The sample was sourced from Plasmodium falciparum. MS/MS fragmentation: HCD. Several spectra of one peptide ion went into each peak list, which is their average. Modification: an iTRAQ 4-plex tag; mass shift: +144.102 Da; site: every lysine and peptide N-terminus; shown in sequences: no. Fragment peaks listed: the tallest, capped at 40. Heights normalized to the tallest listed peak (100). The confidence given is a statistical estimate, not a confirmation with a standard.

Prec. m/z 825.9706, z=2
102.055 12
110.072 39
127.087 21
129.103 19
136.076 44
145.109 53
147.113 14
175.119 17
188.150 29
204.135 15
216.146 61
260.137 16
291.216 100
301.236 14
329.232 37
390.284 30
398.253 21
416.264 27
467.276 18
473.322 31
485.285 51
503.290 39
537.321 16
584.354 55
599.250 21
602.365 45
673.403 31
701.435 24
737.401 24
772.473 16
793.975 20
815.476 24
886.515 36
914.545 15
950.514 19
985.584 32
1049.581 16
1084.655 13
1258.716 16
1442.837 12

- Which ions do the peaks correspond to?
  291.216 = y1 +K, 390.284 = y2 +V, 537.321 = y3 +M(+15.99), 737.401 = y5 +AE, 950.514 = y7 +NV, 1049.581 = y8 +V, 216.146 = b1 +A, 329.232 = b2 +I, 416.264 = b3 +S, 602.365 = b5 +SV, 701.435 = b6 +V, 815.476 = b7 +N, 914.545 = b8 +V, 985.584 = b9 +A, 473.322 = y3-CH4SO, 673.403 = y5-CH4SO, 772.473 = y6-CH4SO, 886.515 = y7-CH4SO, 1084.655 = y9-CH4SO, 1258.716 = y11-CH4SO, 398.253 = b3-H2O, 485.285 = b4-H2O, 584.354 = b5-H2O, 188.150 = a1, 301.236 = a2, 793.975 = prec-CH4SO^2, 102.055 = imm. E, 145.109 = intact tag

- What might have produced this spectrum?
  AISSVVNVAEM(+15.99)VK
Confidence: 0.99
Close rivals: none found

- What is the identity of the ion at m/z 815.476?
  m/z 815.476 represents b7, namely the first 7 residues (AISSVVN), charge 1+.